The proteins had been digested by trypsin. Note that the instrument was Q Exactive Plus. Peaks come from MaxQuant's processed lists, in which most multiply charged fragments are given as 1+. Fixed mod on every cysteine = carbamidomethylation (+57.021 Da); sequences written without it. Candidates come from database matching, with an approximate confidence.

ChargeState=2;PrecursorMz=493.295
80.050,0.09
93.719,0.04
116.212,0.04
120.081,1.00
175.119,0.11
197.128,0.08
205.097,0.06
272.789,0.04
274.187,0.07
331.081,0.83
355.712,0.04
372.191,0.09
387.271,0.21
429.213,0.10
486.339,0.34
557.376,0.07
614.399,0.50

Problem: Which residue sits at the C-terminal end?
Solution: R = arginine.

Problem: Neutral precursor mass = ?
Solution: From (m/z − 1.00728) × 2 we get 984.575 Da.

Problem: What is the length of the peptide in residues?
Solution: Its length is 9 residues.

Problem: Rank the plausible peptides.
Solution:
- (-17.03)-QIFGAVIVR	confident

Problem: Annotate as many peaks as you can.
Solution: 120.081 -> immonium F | 175.119 -> y1 | 197.128 -> a2 | 205.097 -> int(FG) | 274.187 -> y2 | 372.191 -> b3 | 387.271 -> y3 | 429.213 -> b4 | 486.339 -> y4 | 557.376 -> y5 | 614.399 -> y6

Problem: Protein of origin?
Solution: Large ribosomal subunit protein uL14 (rpl14p, A0A060HD91), residues 81 to 89.

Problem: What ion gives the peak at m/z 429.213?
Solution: The peak at m/z 429.213 comes from b4, that is, the first 4 residues (QIFG), charge 1+.

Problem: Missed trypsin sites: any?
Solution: None.

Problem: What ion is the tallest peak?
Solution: m/z 120.081 represents immonium F, namely the immonium ion of phenylalanine.